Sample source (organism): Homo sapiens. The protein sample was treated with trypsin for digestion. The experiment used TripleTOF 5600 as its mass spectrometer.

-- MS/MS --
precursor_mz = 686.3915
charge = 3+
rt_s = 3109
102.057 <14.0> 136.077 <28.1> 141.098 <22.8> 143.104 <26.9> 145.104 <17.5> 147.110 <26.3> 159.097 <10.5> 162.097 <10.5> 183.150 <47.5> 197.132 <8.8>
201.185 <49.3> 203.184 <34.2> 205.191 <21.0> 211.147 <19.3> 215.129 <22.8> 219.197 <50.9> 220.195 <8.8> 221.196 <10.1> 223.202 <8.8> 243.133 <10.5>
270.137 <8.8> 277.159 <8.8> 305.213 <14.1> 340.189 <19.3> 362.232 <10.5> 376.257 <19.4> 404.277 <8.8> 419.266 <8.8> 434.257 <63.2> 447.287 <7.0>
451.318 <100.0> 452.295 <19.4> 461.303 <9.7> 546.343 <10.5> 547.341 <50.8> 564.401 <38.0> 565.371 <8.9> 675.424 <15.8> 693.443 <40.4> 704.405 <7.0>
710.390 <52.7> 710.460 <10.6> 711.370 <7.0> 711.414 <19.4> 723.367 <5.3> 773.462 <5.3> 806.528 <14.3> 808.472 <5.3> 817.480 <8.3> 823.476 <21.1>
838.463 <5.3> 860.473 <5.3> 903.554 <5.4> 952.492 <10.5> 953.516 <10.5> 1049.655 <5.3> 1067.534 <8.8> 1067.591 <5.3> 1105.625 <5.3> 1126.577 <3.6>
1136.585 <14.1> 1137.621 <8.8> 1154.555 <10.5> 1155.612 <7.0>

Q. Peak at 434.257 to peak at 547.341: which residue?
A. With a residue mass of 113.084, leucine or isoleucine (L/I) matches the gap of 113.084.

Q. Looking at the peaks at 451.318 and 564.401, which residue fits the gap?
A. Peak-to-peak difference 113.083; matches leucine or isoleucine (L/I), residue mass 113.084.

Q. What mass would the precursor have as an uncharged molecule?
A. The m/z less the proton mass (1.00728), all multiplied by 3, is 2056.153 Da.

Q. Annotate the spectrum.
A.
- 136.08: imm Y
- 305.21: tag ion
- 434.26: b1
- 451.32: y1
- 452.30: y5++
- 547.34: b2
- 564.40: y2
- 675.42: y3-H2O
- 693.44: y3
- 710.39: b3
- 806.53: y4
- 823.48: b4
- 1105.63: y7
- 1136.59: b7-H2O

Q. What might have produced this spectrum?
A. [+304.2054]-ELYLEDSPLELK[+304.2054]
Match probability: 99%

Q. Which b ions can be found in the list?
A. b1, b2, b3 and b4.

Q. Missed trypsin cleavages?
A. There are none.

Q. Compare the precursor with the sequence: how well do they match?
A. The mass error is -1.3 ppm, as the calculated m/z is 686.3924.